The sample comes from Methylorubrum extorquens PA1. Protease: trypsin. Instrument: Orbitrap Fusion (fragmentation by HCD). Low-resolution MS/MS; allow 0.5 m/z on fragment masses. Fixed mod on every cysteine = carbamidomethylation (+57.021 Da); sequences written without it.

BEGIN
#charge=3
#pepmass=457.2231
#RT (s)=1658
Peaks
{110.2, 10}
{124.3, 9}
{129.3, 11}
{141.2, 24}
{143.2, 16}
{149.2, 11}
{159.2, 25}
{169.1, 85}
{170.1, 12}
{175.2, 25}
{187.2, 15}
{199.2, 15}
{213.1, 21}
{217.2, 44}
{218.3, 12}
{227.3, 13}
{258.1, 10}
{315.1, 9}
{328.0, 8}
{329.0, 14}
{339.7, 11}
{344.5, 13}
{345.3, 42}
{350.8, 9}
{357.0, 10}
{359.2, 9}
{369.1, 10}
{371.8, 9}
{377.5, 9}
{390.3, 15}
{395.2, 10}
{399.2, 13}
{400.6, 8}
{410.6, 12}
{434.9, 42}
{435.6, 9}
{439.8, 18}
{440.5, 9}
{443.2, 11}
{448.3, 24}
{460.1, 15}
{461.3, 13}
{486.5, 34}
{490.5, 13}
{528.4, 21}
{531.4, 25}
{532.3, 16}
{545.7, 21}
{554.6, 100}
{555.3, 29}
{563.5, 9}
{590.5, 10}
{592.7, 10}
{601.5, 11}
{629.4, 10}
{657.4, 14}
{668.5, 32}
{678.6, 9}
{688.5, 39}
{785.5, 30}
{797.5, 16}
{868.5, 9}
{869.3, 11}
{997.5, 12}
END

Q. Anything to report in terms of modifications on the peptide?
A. No, nothing to report.

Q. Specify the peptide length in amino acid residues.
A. Residue count: 12.

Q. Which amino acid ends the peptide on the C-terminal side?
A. Arginine, written R.

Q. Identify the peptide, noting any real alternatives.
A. {"LMQEAEHADGLR": 0.99}

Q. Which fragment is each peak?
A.
| m/z | ion |
|---|---|
| 110.2 | H immonium |
| 175.2 | y(1) |
| 217.2 | a(2) |
| 345.3 | y(3) |
| 399.2 | y(7)^2+ |
| 434.9 | y(8)^2+ |
| 531.4 | y(5) |
| 554.6 | y(10)-H2O^2+ |
| 555.3 | b(5)-H2O |
| 563.5 | y(10)^2+ |
| 668.5 | y(6) |
| 797.5 | y(7) |
| 868.5 | y(8) |
| 997.5 | y(9) |

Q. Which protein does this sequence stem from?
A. ABC transporter related (Mchl_4634, B7KQ15), residues 94 to 105.